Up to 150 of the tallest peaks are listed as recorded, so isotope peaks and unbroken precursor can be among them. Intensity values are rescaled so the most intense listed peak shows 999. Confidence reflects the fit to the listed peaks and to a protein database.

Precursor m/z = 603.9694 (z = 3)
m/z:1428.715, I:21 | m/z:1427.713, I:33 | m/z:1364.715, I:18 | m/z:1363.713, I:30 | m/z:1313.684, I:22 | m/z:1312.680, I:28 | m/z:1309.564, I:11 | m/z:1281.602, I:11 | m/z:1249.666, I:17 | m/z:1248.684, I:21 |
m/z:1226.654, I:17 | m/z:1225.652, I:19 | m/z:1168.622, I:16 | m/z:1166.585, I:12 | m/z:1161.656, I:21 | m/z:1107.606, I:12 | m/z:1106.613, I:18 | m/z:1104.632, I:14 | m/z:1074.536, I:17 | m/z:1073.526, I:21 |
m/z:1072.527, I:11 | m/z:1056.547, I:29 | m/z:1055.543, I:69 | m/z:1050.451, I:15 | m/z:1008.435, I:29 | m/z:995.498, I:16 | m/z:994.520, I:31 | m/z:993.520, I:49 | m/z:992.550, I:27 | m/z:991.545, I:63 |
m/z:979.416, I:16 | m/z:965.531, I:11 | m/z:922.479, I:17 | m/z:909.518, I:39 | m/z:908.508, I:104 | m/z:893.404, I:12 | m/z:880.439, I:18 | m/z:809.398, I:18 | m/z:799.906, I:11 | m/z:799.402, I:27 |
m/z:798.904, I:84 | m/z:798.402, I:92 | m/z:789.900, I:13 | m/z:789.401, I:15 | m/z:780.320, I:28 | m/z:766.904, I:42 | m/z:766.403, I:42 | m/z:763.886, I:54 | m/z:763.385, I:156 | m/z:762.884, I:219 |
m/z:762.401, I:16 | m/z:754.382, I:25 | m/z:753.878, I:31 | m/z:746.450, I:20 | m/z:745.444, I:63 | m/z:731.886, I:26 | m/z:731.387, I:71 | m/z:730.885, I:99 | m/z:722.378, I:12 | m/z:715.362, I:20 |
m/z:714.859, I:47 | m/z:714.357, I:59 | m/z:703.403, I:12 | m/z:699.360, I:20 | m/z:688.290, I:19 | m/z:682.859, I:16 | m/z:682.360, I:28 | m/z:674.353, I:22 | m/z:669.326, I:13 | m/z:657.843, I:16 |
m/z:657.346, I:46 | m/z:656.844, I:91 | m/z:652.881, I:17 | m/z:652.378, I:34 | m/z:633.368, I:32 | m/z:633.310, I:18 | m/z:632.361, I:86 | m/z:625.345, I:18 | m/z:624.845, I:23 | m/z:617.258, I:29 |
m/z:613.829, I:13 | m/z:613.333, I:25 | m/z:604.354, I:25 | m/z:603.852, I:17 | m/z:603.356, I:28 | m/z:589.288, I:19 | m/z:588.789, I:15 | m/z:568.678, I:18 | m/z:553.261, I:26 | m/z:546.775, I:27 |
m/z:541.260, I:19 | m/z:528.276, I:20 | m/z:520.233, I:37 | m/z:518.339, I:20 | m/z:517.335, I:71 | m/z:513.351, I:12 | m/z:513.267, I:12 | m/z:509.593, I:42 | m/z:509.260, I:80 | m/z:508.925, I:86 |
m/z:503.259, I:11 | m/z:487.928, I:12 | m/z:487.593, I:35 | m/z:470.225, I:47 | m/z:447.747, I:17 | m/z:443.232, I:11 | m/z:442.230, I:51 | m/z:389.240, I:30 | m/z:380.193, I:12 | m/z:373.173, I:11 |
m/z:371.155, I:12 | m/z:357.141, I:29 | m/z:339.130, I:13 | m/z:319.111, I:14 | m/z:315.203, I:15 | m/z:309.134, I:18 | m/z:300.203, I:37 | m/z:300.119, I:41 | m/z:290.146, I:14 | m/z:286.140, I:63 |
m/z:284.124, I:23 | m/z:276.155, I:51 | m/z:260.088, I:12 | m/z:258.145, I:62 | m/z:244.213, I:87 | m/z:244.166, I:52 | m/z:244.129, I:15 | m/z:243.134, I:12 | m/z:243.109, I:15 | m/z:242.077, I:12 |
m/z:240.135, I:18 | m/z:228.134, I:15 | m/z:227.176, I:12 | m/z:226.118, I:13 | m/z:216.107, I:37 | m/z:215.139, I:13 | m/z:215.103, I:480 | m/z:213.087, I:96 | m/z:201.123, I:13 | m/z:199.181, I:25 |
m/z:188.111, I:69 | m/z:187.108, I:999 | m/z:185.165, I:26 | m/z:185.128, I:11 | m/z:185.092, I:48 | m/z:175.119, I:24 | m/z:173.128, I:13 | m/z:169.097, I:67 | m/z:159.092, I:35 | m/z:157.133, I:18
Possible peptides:
#1 DVAPDSGLM(+15.99)YIDKLEK 99%
Modified residues: oxidation on M9
Monoisotopic mass: 1808.8866 Da
Intensity explained: 76%
Bond coverage: 13 of 15
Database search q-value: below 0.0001
Fragment assignments:
169.097,internal AP
185.092,internal PD-CO
187.108,a2
188.111,a2 iso1
213.087,internal PD
215.103,b2
215.139,internal LE-CO
216.107,b2 iso1
242.077,internal DSG-H2O
243.134,internal LE
244.129,internal DK
258.145,a3
260.088,internal DSG
276.155,y2
284.124,internal APD
286.140,b3
300.119,internal PDS
357.141,internal PDSG
371.155,internal APDS
373.173,internal DSGL
389.240,y3
470.225,internal PDSGL
508.925,y13(3+)
509.260,y13(3+) iso1
509.593,y13(3+) iso2
517.335,y4
518.339,y4 iso1
528.276,y8(2+)
613.333,y10(2+)
617.258,internal PDSGLM(+15.99)
624.845,y11-CH4SO(2+)
625.345,y11-CH4SO(2+) iso1
632.361,y5
633.368,y5 iso1
656.844,y11(2+)
657.346,y11(2+) iso1
657.843,y11(2+) iso2
682.360,y12-CH4SO(2+)
682.859,y12-CH4SO(2+) iso1
714.357,y12(2+)
714.859,y12(2+) iso1
715.362,y12(2+) iso2
730.885,y13-CH4SO(2+)
731.387,y13-CH4SO(2+) iso1
731.886,y13-CH4SO(2+) iso2
745.444,y6
746.450,y6 iso1
753.878,y13-H2O(2+)
754.382,y13-H2O(2+) iso1
762.884,y13(2+)
763.385,y13(2+) iso1
763.886,y13(2+) iso2
766.403,y14-CH4SO(2+)
766.904,y14-CH4SO(2+) iso1
789.401,y14-H2O(2+)
789.900,y14-H2O(2+) iso1
798.402,y14(2+)
798.904,y14(2+) iso1
799.402,y14(2+) iso2
799.906,y14(2+) iso3
908.508,y7
909.518,y7 iso1
991.545,y8-CH4SO
992.550,y8-CH4SO iso1
1055.543,y8
1056.547,y8 iso1
1104.632,y9-CH4SO
1161.656,y10-CH4SO
1168.622,y9
1225.652,y10
1226.654,y10 iso1
1248.684,y11-CH4SO
1312.680,y11
1313.684,y11 iso1
1363.713,y12-CH4SO
1364.715,y12-CH4SO iso1
1427.713,y12
1428.715,y12 iso1

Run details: The sample under study is from Entamoeba histolytica HM-1:IMSS. Experimental condition: strain: HM-1:IMSS; material: trophozoites; genotype: empty vector (pEhEx-HA mock); treatment: DSP crosslinking; medium: BIS medium; extract: anti-HA co-immunoprecipitation eluate. Protein digestion was performed with trypsin. The experiment used Orbitrap Fusion Lumos as its mass spectrometer.